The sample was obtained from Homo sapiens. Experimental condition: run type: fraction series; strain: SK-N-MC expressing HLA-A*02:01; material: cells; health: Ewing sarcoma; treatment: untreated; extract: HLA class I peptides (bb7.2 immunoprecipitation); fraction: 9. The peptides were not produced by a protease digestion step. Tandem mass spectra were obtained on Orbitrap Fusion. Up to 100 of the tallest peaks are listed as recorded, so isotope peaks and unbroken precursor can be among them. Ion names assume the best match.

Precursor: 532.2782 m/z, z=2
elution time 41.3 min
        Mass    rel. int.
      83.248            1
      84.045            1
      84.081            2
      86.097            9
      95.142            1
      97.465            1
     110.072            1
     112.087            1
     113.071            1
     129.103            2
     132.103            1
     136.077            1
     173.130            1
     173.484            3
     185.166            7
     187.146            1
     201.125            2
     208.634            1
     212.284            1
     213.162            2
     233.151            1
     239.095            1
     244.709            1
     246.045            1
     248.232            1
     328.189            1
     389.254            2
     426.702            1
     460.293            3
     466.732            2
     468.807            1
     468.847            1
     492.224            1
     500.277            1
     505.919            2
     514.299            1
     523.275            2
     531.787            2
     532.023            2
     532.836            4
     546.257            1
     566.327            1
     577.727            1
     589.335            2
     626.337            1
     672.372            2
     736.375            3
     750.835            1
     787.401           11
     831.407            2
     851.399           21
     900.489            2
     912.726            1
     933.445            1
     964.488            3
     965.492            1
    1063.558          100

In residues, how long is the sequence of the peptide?
It has 9 residues.

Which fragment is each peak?
132.103,y1
233.151,y2
389.254,y3
460.293,y4
589.335,y5
736.375,y6
851.399,y7
964.488,y8
213.162,b2
328.189,b3
831.407,b7
466.732,b8²⁺
672.372,y6-CH4SO
787.401,y7-CH4SO
900.489,y8-CH4SO
185.166,a2
523.275,parent-H2O²⁺
1063.558,parent
84.045,imm(E-H2O)
86.097,imm(L/I)
112.087,imm(R-NH3)
965.492,y8 M+1

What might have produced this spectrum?
  VLDM(ox)EARTI (confident, 99%)

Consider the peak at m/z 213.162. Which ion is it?
m/z 213.162 is identified as b2, representing the first 2 residues (VL), charge 1+.

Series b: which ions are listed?
b2, b3, b7 and b8.

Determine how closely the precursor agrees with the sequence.
Using the theoretical m/z of 532.2762, one obtains an error of +3.7 ppm.